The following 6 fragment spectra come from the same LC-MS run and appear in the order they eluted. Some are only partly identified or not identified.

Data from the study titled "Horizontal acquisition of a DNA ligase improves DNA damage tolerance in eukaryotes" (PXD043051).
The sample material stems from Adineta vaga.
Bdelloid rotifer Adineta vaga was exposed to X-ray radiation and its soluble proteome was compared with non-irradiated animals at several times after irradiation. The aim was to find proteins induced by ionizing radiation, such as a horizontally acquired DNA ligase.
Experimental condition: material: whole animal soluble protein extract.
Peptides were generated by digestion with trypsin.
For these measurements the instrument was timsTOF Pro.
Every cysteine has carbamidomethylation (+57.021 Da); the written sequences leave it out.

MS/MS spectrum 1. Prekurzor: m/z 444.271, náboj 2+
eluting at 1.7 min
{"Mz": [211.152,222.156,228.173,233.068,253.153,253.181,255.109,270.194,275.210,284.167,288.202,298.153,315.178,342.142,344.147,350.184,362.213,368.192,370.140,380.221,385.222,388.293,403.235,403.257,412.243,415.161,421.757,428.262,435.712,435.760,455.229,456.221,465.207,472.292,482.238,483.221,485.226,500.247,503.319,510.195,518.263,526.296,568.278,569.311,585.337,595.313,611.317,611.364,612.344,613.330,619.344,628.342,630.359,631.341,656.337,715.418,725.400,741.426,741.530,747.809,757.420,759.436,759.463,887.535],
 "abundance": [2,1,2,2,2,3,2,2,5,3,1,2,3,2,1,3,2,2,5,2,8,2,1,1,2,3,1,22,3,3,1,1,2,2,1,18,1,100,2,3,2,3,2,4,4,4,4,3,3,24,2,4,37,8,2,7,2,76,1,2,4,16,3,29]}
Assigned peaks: b4 = 500.247; b6 = 741.426; parent = 887.535; b5 = 613.330; b4-NH3 = 483.221; b3 = 385.222; y2 = 275.210; y6-NH3 = 757.420; a5 = 585.337; parent-NH3^2 = 435.760; b3-NH3 = 368.192; b2 = 270.194; y3 = 388.293; y4 = 503.319; b6-H2O^2 = 362.213; internal-DDL = 344.147; b4-H2O = 482.238
Top hit: LRDDLKK [uncertain] or RLDDIKK [outside chance]
The evidence is split between these peptides.
Precursor neutral mass: 886.527 Da

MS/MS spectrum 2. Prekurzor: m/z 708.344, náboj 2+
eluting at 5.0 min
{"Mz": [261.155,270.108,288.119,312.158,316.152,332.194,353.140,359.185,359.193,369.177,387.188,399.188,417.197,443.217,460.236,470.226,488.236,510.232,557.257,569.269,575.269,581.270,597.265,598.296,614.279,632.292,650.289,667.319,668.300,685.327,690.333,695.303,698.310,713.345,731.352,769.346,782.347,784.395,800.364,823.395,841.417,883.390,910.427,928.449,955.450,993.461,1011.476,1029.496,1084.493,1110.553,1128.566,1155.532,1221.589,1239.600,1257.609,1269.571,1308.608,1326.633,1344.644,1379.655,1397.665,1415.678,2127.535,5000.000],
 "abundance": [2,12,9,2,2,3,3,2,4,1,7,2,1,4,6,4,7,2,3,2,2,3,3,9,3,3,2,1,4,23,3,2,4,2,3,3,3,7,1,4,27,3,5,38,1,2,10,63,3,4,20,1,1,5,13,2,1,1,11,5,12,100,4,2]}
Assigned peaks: parent = 1415.678; y10 = 1029.496; y9 = 928.449; internal-SEA-H2O = 270.108; internal-SEA = 288.119; b5 = 488.236; b4 = 387.188; a4 = 359.193; b5-H2O = 470.226; b11 = 1084.493; y3 = 332.194; b13 = 1269.571; y13-NH3^2 = 650.289; b3 = 316.152; b12-H2O^2 = 569.269; y2 = 261.155; b4-H2O = 369.177; b12 = 1155.532
Top hit: VSEATHAVSSDANK [probable]
Modifications: none | Molecular formula: C57H94N18O24 | Cleavages seen: 6 of 13 | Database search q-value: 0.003 | Precursor neutral mass: 1414.673 Da

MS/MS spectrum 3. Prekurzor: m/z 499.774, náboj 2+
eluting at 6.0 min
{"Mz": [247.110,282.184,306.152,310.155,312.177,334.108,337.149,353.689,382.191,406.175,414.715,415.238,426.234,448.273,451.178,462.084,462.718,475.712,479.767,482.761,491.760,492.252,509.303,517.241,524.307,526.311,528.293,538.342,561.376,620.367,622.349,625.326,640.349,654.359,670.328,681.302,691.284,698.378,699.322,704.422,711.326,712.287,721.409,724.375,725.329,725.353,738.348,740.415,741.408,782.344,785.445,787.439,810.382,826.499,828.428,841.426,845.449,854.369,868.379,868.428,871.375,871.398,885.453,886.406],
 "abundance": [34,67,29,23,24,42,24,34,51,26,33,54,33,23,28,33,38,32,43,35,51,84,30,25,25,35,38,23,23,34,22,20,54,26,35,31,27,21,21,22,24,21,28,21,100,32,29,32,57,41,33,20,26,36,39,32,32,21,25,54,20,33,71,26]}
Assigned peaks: y8 = 885.453; y6 = 741.408; y5 = 640.349; y8-NH3 = 868.428; y7 = 828.428; y4 = 526.311; b7-NH3 = 670.328; y7^2 = 414.715; y2 = 312.177; y5-H2O = 622.349; y6-NH3 = 724.375
Top hit: LGSTNTLHR [probable]
Modifications: none | Molecular formula: C41H71N15O14 | Cleavages seen: 6 of 8 | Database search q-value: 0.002 | Precursor neutral mass: 997.533 Da

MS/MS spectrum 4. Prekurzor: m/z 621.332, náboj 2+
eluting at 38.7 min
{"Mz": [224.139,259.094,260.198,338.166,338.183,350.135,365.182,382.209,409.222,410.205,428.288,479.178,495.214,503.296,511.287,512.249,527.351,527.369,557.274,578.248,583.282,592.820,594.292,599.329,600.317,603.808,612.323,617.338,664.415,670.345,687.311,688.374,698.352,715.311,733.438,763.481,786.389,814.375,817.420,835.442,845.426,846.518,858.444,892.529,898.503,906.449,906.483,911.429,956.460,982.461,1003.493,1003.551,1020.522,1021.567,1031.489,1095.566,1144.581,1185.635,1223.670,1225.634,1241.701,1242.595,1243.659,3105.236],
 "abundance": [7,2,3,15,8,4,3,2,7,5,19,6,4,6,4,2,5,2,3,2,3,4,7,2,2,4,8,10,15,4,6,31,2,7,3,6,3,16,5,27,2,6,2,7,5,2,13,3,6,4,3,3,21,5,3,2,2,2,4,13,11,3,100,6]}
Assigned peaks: y4 = 428.288; b7 = 814.375; y6 = 664.415; parent-H2O^2 = 612.323; b6 = 715.311; y8 = 892.529; b4 = 479.178; y7 = 763.481; a6 = 687.311; y9 = 1021.567; y5 = 527.351; y9^2 = 511.287; b9 = 982.461; b3 = 350.135; y10^2 = 592.820; b8 = 911.429; y2 = 260.198; y9-H2O = 1003.551; b5 = 578.248
Top hit: GYEEVHVPALK [probable]
Modifications: none | Molecular formula: C57H88N14O17 | Cleavages seen: 9 of 10 | Precursor neutral mass: 1240.649 Da

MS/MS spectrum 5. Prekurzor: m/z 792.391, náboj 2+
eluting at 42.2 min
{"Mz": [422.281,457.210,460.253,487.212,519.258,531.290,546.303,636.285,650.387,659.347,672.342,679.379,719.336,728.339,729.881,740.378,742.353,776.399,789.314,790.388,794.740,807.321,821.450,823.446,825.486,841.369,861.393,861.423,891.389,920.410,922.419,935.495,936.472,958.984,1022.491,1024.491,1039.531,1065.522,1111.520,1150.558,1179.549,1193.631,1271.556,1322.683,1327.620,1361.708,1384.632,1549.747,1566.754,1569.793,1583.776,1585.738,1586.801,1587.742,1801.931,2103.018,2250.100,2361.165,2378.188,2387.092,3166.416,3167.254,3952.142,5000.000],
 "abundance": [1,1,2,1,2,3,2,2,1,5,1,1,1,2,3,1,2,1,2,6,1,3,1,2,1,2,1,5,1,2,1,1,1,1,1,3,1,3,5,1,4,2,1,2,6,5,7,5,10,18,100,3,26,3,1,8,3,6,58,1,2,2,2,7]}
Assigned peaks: parent = 1583.776; y10 = 1327.620; y8 = 1065.522; b4 = 519.258; y11^2 = 728.339; y7 = 936.472; y11-H2O^2 = 719.336; b7 = 891.389
Top hit: KQFDENEYEILR [favoured]
Precursor neutral mass: 1582.767 Da
Probably mixed in: TVLCSYAMQASTPR [z=2] - y4 = 460.253; y5 = 531.290; y6 = 659.347; y7 = 790.388; y8 = 861.423; y9 = 1024.491; y10 = 1111.520; y11 = 1271.556; y12 = 1384.632

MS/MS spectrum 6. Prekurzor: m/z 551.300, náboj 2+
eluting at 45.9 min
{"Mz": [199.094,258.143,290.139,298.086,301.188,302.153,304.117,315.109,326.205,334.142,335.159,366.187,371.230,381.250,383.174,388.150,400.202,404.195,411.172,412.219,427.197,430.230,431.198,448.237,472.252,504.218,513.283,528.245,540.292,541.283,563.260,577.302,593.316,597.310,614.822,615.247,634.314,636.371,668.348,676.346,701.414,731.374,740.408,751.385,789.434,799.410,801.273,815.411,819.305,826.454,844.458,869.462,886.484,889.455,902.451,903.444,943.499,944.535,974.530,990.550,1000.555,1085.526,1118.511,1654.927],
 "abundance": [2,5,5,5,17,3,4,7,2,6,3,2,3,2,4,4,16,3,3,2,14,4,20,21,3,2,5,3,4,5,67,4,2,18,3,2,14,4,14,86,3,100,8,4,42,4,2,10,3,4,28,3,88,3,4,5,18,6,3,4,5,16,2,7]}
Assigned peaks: y7 = 731.374; y8 = 844.458; y3 = 301.188; y6 = 634.314; internal-GFE = 334.142; b3 = 258.143; y10 = 1000.555; y4 = 430.230; y8-H2O = 826.454; y5 = 577.302; b4 = 371.230; internal-PGF = 302.153; internal-PGFEP = 528.245; y7^2 = 366.187; y4-H2O = 412.219
Top hit: TGVLPGFEPGK [secure]
Modifications: none | Molecular formula: C51H80N12O15 | Cleavages seen: 7 of 10 | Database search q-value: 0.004 | Precursor neutral mass: 1100.585 Da